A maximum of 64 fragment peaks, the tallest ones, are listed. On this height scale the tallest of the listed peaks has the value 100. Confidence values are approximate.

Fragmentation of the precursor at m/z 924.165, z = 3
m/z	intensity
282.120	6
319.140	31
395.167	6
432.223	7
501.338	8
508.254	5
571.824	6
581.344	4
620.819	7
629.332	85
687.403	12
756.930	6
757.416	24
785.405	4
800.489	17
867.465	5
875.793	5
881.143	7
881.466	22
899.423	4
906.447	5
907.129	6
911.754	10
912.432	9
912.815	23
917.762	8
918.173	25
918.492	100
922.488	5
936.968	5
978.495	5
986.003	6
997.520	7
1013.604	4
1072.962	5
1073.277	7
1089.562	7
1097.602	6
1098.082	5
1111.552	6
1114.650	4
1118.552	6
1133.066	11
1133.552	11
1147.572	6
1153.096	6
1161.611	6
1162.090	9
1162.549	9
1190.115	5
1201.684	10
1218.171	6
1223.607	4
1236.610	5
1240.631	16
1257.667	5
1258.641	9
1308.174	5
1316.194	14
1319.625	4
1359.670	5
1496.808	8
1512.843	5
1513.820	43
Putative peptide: no reliable match
Precursor neutral mass: 2769.473 Da

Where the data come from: The material is from Arabidopsis thaliana. Conditions of this sample: material: seedling nuclei; time: 10 days old; genotype: DEK3 T313A-GFP (phospho-null); treatment: GFP immunoprecipitation; extract: anti-GFP pull-down of cross-linked nuclear extract. Proteins were digested with trypsin. MS instrument: Q Exactive | fragmentation: HCD.